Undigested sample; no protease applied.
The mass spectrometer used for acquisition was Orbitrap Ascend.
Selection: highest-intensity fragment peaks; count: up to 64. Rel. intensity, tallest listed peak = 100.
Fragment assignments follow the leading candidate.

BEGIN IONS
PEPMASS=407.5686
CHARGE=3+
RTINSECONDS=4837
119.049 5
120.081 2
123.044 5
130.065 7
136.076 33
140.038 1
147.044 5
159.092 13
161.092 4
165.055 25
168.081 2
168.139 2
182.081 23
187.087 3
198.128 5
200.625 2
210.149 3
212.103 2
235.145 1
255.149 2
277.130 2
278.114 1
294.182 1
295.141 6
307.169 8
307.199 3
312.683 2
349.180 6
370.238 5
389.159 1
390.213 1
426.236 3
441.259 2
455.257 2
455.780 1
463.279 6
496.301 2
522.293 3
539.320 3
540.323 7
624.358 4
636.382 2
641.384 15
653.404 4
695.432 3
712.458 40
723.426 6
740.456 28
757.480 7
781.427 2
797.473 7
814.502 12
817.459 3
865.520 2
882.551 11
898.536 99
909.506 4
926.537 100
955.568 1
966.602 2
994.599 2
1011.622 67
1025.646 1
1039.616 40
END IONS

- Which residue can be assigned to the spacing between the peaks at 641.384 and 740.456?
  The residue mass of valine (V) is 99.068, which matches the gap of 99.072.

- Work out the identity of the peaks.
  y1 182.081, b3²⁺ 200.625, b5 641.384, b6 740.456, b7 926.537, b8 1039.616, b4-NH3 496.301, b5-NH3 624.358, b5-NH3²⁺ 312.683, b6-NH3 723.426, b7-NH3 909.506, b7-NH3²⁺ 455.257, a6 712.458, a7 898.536, a8 1011.622, Imm-Y 136.076, Imm-W 159.092

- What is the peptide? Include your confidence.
  RSRIQVWLY - near certain